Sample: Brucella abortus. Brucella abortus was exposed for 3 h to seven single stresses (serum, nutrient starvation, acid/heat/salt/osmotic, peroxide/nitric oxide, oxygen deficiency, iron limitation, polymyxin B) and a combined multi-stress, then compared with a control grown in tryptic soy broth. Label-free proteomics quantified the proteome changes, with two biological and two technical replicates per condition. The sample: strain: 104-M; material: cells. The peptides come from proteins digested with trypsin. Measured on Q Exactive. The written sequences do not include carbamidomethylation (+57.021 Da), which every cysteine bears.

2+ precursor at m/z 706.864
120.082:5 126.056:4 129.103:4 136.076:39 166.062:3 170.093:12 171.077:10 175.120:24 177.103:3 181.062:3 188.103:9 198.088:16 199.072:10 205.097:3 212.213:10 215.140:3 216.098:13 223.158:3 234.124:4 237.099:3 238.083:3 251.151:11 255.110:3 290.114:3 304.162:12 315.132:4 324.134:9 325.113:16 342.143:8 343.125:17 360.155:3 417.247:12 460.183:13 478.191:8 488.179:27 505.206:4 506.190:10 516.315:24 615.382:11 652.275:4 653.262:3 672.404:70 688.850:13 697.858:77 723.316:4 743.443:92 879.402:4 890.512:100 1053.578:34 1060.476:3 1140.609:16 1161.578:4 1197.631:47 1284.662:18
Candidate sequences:
1) QSGSYFAGVVIER - 99%
Mods: none
Theoretical neutral mass: 1411.7096 Da
Share of listed intensity explained: 80%
Bonds covered: 12 of 12
Organism: Brucella abortus
Observed mass: 1411.713 Da
Stretches of unproven order: none
Annotation: 120.082 immonium F; 136.076 immonium Y; 175.120 y1; 188.103 a2; 198.088 b2-H2O; 199.072 b2-NH3; 216.098 b2; 255.110 b3-H2O; 304.162 y2; 342.143 b4-H2O; 343.125 b4-NH3; 360.155 b4; 417.247 y3; 505.206 b5-H2O; 506.190 b5-NH3; 516.315 y4; 615.382 y5; 652.275 b6-H2O; 653.262 b6-NH3; 672.404 y6; 697.858 parent-H2O++; 723.316 b7-H2O; 743.443 y7; 879.402 b9-H2O; 890.512 y8; 1053.578 y9; 1140.609 y10; 1197.631 y11; 1284.662 y12